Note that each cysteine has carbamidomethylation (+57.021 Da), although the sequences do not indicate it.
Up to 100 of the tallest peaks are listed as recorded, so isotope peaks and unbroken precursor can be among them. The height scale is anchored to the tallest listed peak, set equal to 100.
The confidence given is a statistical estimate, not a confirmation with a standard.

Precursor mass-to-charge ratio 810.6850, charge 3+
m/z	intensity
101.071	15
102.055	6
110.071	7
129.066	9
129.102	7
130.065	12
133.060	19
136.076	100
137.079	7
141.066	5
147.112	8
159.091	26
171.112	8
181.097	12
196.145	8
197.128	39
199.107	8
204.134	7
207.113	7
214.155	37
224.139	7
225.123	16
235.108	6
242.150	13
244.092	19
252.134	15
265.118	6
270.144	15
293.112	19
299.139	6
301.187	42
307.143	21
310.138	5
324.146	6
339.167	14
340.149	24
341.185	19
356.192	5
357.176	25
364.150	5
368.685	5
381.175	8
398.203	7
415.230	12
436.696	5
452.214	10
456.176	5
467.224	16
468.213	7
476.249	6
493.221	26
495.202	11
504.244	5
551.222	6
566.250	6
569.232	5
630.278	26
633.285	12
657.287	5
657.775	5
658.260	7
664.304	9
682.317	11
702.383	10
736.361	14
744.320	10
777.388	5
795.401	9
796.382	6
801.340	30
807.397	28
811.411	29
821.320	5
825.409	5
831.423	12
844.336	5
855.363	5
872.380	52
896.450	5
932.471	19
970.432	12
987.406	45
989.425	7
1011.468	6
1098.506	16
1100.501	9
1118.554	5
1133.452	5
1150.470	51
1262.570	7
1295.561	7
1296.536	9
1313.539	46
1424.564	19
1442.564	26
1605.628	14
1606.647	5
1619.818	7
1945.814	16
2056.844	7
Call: QLDQPTAAYEYYDAGNHWCK - confident, 99%
PTMs: only the fixed ones
Mass error: -2.1 ppm
Peak labels:
147.112,y1
307.143,y2
493.221,y3
630.278,y4
744.320,y5
801.340,y6
872.380,y7
436.696,y7++
987.406,y8
1150.470,y9
1313.539,y10
1442.564,y11
1605.628,y12
1945.814,y16
242.150,b2
357.176,b3
825.409,b8
129.102,y1-H2O
364.150,y5-NH3++
855.363,y7-NH3
1133.452,y9-NH3
1424.564,y11-H2O
2056.844,y17-NH3
224.139,b2-H2O
225.123,b2-NH3
339.167,b3-H2O
340.149,b3-NH3
467.224,b4-H2O
468.213,b4-NH3
736.361,b7-H2O
807.397,b8-H2O
1262.570,b11-H2O
101.071,a1
214.155,a2
129.066,int AG
171.112,int PT-CO
181.097,int PT-H2O
199.107,int PT
207.113,int AY-CO
235.108,int AY
244.092,int DQ
252.134,int PTA-H2O
265.118,int YE-CO
270.144,int PTA
293.112,int YE
324.146,int HW
398.203,int QPTA
456.176,int YEY
504.244,int PTAAY
633.285,int PTAAYE
102.055,imm. E
110.071,imm. H
136.076,imm. Y
159.091,imm. W
137.079,imm. Y 13C

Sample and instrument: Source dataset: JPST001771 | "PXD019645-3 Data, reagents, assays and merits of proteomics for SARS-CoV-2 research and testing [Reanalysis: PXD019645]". Conditions of this sample: material: cells. Protease: trypsin. The spectra were recorded on Orbitrap Fusion Lumos.